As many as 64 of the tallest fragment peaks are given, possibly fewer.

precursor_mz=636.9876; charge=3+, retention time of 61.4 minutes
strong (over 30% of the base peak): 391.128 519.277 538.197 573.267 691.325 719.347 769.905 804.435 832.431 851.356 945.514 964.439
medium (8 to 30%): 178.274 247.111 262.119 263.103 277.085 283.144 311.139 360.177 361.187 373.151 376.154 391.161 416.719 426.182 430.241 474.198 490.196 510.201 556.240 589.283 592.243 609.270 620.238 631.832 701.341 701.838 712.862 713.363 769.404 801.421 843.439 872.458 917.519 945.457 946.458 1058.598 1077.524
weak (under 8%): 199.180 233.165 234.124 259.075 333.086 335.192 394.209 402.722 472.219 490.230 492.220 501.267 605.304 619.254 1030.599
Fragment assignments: 335.192 y3, 519.277 y5, 691.325 y7, 851.356 y8, 426.182 y8(2+), 964.439 y9, 1077.524 y10, 492.220 b4, 605.304 b5, 719.347 b6, 360.177 b6(2+), 832.431 b7, 416.719 b7(2+), 945.514 b8, 1058.598 b9, 501.267 y5-18, 701.341 b6-18, 804.435 a7, 917.519 a8, 1030.599 a9, 333.086 internal-C(cam)GD
Peptide: YRGDINILLC(cam)GDPSTSK
ID confidence: 99%
PTMs: carbamidomethylation on C10
Mass error: -0.1 ppm
Share of listed intensity explained: 50%
Bond coverage: 9 of 16
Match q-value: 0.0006
From protein: DNA replication licensing factor MCM4 (MCM4, P30665)
Taxon: Saccharomyces cerevisiae
Precursor neutral mass: 1907.941 Da

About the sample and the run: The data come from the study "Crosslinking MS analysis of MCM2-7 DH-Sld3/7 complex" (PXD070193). The biological source of the sample is Saccharomyces cerevisiae. Sample conditions: run type: fraction series; material: purified MCM2-7 double hexamer-Sld3/Sld7 protein complex; treatment: BS3 crosslinking; dose: 5 mM BS3; extract: tryptic peptides, size exclusion enriched crosslinked peptides; fraction: SEC fraction 10. Peptides were generated by digestion with trypsin. Acquisition was done on Orbitrap Fusion Lumos.